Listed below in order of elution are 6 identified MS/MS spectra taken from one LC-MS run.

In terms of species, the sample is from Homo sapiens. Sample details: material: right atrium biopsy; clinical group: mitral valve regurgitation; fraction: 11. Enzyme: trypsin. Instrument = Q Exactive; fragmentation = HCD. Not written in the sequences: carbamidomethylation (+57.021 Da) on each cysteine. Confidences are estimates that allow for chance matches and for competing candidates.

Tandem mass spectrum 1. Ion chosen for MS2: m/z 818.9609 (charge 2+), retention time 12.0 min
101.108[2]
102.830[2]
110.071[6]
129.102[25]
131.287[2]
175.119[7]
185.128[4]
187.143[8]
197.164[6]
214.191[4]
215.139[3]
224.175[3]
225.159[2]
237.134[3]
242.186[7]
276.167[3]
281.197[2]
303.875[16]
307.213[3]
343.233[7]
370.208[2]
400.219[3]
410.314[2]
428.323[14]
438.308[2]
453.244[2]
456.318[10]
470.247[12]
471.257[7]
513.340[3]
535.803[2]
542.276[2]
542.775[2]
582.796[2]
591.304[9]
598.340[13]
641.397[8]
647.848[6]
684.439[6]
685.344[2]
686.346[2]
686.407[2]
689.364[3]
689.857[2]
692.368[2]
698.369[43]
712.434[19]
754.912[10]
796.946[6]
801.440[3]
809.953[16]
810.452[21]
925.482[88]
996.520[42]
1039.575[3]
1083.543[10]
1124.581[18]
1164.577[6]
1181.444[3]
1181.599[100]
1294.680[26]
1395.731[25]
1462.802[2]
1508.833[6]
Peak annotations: 101.108: a1, 110.071: immonium H, 175.119: y1, 187.143: internal-IT-CO, 214.191: a2, 215.139: internal-IT, 224.175: b2-H2O, 225.159: b2-NH3, 242.186: b2, 276.167: y2, 343.233: b3, 370.208: internal-IGQA, 400.219: internal-TIGQ, 428.323: a4, 438.308: b4-H2O, 456.318: b4, 470.247: y4, 513.340: b5, 582.796: y11-NH3^2+, 591.304: y11^2+, 598.340: y5, 641.397: b6, 647.848: y12^2+, 684.439: a7, 689.364: y13-H2O^2+, 689.857: y13-NH3^2+, 698.369: y13^2+, 712.434: b7, 754.912: y14^2+, 809.953: p-H2O^2+, 810.452: p-NH3^2+, 925.482: y8, 996.520: y9, 1039.575: b10, 1124.581: y10, 1164.577: y11-NH3, 1181.599: y11, 1294.680: y12, 1395.731: y13, 1462.802: b14
Possible sequences:
1) KITIGQAPTEKGHTR	99%
Mods: none | Intensity explained: 83% | From protein: C-1-tetrahydrofolate synthase, cytoplasmic (MTHFD1, P11586) | Observed mass: 1635.907 Da | Order taken from the database: P8-E10, G12-H13

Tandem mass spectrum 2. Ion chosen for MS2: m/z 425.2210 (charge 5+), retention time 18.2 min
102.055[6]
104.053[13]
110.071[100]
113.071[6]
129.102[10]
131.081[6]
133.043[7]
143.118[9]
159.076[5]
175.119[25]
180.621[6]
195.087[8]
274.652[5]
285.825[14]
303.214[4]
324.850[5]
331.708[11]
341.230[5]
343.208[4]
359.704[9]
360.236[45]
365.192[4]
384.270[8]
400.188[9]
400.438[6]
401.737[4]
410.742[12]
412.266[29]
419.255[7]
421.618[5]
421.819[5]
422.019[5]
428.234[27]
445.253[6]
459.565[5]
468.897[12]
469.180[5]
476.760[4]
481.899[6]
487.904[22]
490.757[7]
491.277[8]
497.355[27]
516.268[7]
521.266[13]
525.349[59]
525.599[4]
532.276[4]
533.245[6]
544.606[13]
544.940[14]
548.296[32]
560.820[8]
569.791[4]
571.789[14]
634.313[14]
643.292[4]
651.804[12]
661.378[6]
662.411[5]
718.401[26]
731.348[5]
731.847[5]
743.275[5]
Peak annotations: 102.055: immonium E, 104.053: immonium M, 110.071: immonium H, 131.081: internal-GT-CO, 133.043: immonium C(cam), 159.076: internal-GT, 175.119: y1, 180.621: y3^2+, 195.087: internal-HG, 274.652: y5^2+, 285.825: y8^3+, 303.214: y2, 331.708: b6^2+, 341.230: b3, 343.208: y3-NH3, 359.704: y7^2+, 360.236: y3, 365.192: internal-HGIG, 384.270: a4, 401.737: b8-H2O^2+, 410.742: b8^2+, 412.266: b4, 421.618: p-H2O^5+, 421.819: p-NH3^5+, 422.019: p-NH3^5+ M+1, 428.234: y8^2+, 468.897: b13^3+, 487.904: b14^3+, 490.757: b9^2+, 491.277: y4, 497.355: a5, 521.266: y10^2+, 525.349: b5, 525.599: b15^3+, 532.276: b10-H2O^2+, 533.245: y15^3+, 544.606: b16^3+, 544.940: b16^3+ M+1, 548.296: y5, 569.791: b11^2+, 571.789: y11^2+, 634.313: b12^2+, 643.292: y12-NH3^2+, 651.804: y12^2+, 661.378: y6, 662.411: b6, 718.401: y7, 731.348: b14^2+, 731.847: b14^2+ M+1
Possible sequences:
1) RALALHGTCTGEHGIGMGKR	99%
Mods: only the fixed ones | Intensity explained: 88% | From protein: Probable D-lactate dehydrogenase, mitochondrial (LDHD, Q86WU2) | Observed mass: 2121.069 Da | Order taken from the database: R1-L3, G7-T8

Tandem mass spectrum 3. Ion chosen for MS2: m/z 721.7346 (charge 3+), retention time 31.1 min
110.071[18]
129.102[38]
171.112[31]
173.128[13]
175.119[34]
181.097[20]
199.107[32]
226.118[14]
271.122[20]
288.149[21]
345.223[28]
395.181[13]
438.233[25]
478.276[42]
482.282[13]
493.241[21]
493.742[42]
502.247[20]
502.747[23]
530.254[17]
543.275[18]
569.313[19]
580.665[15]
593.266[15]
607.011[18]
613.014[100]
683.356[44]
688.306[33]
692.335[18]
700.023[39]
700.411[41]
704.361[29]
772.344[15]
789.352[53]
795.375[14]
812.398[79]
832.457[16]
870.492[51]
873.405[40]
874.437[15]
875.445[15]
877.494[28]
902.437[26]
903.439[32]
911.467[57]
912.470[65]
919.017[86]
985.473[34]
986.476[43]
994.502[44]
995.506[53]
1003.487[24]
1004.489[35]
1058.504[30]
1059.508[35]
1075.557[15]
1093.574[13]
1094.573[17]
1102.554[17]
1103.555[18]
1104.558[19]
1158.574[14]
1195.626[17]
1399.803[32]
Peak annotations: 110.071: immonium H, 129.102: y1-H2O, 226.118: b3, 478.276: y4, 700.411: y14^2+, 870.492: y18^2+, 877.494: y9, 919.017: y19^2+, 1399.803: y14
Possible sequences:
1) GAPTPPAATPPSLKGGLATPPHK	90%
Mods: none | Intensity explained: 18% | From protein: Nascent polypeptide-associated complex subunit alpha, muscle-specific form (NACA, E9PAV3) | Observed mass: 2162.182 Da | Order taken from the database: G1-P3, P6-T9, P10-K14, G15-T19, P20-K23

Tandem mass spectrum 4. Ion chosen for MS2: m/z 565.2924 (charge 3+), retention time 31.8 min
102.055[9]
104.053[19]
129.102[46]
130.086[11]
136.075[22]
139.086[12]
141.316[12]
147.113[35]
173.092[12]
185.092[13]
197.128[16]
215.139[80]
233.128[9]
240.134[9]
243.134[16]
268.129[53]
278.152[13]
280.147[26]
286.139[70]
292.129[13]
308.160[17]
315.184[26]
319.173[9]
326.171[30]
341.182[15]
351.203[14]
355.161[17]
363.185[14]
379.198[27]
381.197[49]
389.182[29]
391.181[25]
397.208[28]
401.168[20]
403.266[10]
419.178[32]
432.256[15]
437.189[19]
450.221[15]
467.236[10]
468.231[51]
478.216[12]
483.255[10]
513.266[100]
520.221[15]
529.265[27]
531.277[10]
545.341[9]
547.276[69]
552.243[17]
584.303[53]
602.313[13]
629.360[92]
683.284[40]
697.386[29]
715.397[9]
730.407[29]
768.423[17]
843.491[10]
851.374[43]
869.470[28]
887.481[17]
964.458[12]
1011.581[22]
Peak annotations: 102.055: immonium E, 104.053: immonium M, 129.102: y1-H2O, 130.086: y1-NH3, 136.075: immonium Y, 147.113: y1, 315.184: y5^2+, 355.161: internal-PEQ, 389.182: internal-PYQ, 403.266: y3, 483.255: internal-PEQK, 520.221: b4, 552.243: internal-PYQY, 629.360: y5, 683.284: b5, 730.407: y6, 843.491: y7, 851.374: b7, 964.458: b8, 1011.581: y9
Possible sequences:
1) MPYQYPALTPEQKK	99%
Mods: none | Intensity explained: 31% | From protein: Fructose-bisphosphate aldolase A (ALDOA, P04075) | Observed mass: 1692.855 Da | Order taken from the database: M1-Q4, P6-A7, P10-E11, Q12-K13

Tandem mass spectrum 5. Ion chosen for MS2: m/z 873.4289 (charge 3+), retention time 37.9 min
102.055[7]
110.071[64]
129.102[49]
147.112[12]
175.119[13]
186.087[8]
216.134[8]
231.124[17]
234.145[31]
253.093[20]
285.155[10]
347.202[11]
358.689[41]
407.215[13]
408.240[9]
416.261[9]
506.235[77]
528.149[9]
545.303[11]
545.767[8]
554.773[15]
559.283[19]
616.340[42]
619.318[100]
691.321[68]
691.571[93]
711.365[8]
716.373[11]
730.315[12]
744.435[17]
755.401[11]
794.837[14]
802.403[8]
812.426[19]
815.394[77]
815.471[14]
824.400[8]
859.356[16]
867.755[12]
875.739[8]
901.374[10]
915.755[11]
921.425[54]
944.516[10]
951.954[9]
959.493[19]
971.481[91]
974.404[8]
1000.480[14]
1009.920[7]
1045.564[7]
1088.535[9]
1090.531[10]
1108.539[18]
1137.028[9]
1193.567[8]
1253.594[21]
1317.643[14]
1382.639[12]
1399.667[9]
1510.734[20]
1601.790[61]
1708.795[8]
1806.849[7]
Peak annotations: 102.055: immonium E, 110.071: immonium H, 129.102: y1-H2O, 147.112: y1, 216.134: y2-H2O, 234.145: y2, 358.689: b6^2+, 407.215: b7^2+, 506.235: b4, 545.767: y9-H2O^2+, 554.773: y9^2+, 619.318: b5, 711.365: y6, 716.373: b6, 815.394: b14-H2O^2+, 824.400: b14^2+, 867.755: p-NH3^3+, 951.954: y16^2+, 971.481: y8, 1000.480: y17^2+, 1090.531: y9-H2O, 1108.539: y9, 1253.594: b11, 1382.639: b12, 1510.734: b13, 1708.795: y14
Possible sequences:
1) RSFDIPPPPMDEKHPYYNSISK	99%
Mods: none | Intensity explained: 52% | From protein: Phosphoglycerate mutase 2 (PGAM2, P15259) | Observed mass: 2617.265 Da | Order taken from the database: R1-D4, P9-D11, P15-Y16, Y17-I20

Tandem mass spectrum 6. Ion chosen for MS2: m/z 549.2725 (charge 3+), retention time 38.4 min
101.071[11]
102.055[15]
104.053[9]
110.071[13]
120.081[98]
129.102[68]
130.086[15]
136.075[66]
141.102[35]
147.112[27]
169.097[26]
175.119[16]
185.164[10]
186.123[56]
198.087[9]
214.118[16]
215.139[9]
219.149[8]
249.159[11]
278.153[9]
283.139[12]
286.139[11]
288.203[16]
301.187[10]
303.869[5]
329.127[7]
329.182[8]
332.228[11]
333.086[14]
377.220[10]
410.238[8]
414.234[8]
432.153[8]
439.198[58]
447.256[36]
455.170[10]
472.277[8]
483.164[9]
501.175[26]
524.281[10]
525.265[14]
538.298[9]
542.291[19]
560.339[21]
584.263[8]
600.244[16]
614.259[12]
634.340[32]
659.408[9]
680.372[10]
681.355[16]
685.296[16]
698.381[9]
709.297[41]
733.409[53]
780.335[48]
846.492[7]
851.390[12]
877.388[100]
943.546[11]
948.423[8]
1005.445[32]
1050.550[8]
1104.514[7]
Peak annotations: 104.053: immonium M, 129.102: y1-H2O, 130.086: y1-NH3, 147.112: y1, 186.123: a2, 214.118: b2, 278.153: y2, 329.127: internal-PAC, 329.182: internal-GTGL, 333.086: internal-CGD, 377.220: y3, 432.153: internal-CGDV, 439.198: y8^2+, 501.175: internal-PACGD, 524.281: b6-H2O, 525.265: b6-NH3, 542.291: b6, 600.244: internal-PACGDV, 680.372: b8-H2O, 681.355: b8-NH3, 698.381: b8, 709.297: y6, 780.335: y7, 877.388: y8, 948.423: y9, 1005.445: y10, 1104.514: y11
Possible sequences:
1) NVGTGLVGAPACGDVMK	99%
Mods: only the fixed ones | Intensity explained: 50% | From protein: Iron-sulfur cluster assembly enzyme ISCU (ISCU, Q9H1K1) | Observed mass: 1644.796 Da | Order taken from the database: N1-V2, G3-L6, C12-D14